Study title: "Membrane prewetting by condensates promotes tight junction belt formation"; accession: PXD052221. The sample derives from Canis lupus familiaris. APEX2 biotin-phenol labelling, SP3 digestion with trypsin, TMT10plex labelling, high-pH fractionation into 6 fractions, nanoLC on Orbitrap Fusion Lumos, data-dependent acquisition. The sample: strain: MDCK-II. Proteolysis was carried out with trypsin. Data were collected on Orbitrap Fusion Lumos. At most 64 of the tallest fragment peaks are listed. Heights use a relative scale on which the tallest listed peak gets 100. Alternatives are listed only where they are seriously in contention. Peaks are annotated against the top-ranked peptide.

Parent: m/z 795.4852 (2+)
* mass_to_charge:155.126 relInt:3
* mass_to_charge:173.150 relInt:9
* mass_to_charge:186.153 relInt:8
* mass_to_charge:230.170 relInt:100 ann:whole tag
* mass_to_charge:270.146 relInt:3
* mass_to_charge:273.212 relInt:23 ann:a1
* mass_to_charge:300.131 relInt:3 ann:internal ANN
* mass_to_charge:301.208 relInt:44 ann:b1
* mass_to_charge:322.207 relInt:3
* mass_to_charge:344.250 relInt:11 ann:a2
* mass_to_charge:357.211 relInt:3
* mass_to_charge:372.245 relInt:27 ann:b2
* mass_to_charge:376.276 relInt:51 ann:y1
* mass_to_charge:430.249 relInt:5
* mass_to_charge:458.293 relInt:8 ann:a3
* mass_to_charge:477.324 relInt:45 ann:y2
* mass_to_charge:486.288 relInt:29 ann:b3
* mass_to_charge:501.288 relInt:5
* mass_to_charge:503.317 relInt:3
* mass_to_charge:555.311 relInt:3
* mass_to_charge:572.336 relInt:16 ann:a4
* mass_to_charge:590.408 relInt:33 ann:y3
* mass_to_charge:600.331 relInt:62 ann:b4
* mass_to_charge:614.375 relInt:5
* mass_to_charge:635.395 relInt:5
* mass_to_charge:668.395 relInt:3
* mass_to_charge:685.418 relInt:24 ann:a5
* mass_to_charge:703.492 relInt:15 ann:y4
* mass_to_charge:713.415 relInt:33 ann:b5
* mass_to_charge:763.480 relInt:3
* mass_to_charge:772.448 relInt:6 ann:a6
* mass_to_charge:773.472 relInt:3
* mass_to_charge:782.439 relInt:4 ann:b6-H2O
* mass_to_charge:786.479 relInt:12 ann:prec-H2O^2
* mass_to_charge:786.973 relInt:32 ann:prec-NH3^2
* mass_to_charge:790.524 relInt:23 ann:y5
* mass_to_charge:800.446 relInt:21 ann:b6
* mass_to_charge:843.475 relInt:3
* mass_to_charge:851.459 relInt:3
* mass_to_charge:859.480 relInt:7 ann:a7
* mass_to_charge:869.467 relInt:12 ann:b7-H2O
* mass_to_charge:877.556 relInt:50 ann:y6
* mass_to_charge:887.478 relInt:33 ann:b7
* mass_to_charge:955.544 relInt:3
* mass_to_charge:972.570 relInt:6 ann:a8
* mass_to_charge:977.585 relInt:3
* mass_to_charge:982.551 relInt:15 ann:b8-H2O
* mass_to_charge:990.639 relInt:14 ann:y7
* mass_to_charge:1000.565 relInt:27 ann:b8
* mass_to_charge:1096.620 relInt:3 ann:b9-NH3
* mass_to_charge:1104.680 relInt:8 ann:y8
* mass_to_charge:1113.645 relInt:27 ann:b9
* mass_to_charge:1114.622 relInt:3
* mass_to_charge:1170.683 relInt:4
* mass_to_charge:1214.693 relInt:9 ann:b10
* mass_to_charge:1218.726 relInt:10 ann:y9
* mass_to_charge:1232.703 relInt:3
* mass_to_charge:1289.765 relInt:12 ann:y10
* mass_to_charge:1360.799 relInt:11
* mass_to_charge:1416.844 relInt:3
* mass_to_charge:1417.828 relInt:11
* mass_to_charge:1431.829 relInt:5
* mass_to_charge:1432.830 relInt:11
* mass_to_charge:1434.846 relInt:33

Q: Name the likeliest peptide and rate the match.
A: (+229.16)-AANNISSLLTK(+229.16)
Confidence: secure

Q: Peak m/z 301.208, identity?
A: For m/z 301.208, the assignment is b1: the first residue (A), charge 1+.

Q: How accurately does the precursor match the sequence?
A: Expected m/z 795.4850; deviation +0.3 ppm.

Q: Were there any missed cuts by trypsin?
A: None present.